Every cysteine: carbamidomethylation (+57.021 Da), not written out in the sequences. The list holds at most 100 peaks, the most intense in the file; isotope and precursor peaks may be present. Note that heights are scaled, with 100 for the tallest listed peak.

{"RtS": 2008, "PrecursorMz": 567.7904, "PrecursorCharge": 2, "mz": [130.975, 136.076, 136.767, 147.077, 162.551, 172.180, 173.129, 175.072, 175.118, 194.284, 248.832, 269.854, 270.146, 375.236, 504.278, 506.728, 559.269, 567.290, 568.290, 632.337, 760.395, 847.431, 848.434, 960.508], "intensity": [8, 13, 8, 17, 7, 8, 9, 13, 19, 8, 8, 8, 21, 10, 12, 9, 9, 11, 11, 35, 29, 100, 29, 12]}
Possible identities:
#1 SSLSQQESIR, high, 99%
Mass error: -1.2 ppm; Intensity explained: 72%; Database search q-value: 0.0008; Organism: Ramazzottius varieornatus; Measured neutral mass: 1133.566 Da; Stretches of unproven order: S8-I9
Identified fragments:
  147.077 a2
  175.072 b2
  175.118 y1
  270.146 b3-H2O
  375.236 y3
  504.278 y4
  632.337 y5
  760.395 y6
  847.431 y7
  848.434 y7+i
  960.508 y8

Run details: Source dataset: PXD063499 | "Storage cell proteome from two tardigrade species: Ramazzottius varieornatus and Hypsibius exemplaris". Organisms in this study: Ramazzottius varieornatus and Hypsibius exemplaris. Sample details: material: storage cells; treatment: starved 48 h. Cleavage enzyme: trypsin. Setup: Orbitrap Exploris 480, HCD.